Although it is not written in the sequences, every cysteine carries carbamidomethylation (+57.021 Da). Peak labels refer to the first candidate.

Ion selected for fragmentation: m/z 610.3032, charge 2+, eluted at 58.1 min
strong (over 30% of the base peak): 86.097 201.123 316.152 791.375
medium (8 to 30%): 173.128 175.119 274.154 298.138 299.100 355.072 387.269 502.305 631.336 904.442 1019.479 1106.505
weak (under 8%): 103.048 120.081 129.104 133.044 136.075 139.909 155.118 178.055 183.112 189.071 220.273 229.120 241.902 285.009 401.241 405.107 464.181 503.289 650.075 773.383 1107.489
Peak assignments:
L/I immonium	86.10
y6	791.38
b2	201.12
b3	316.15
a2	173.13
y5	631.34
b3-H2O	298.14
y1	175.12
y3	387.27
y8	1019.48
y7	904.44
y4	502.31
y9	1106.51
b2-H2O	183.11
internal-CED	405.11
C(cam) immonium	133.04
Top candidate: LSDICEDLVR (near certain, 99%)
Calculated mass: 1218.5914 Da | Matched intensity: 76% | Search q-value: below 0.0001 | Protein match: Capsular polysaccharide biosynthesis protein Cps4F (cps4F, A0A0H2UNL7) | Location: 17-26 | Taxon: Streptococcus pneumoniae | Order not fixed by the main ion series: L8-V9

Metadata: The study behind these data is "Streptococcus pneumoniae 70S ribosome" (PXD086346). Species sampled: Streptococcus pneumoniae TIGR4. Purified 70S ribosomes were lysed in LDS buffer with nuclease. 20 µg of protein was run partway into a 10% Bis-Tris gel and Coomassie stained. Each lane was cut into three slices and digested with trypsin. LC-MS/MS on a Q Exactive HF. Experimental condition: strain: TIGR4; material: purified 70S ribosome; extract: in-gel trypsin digest, three gel slices. Digestion of the proteins employed trypsin. What were the spectra measured on? Q Exactive HF.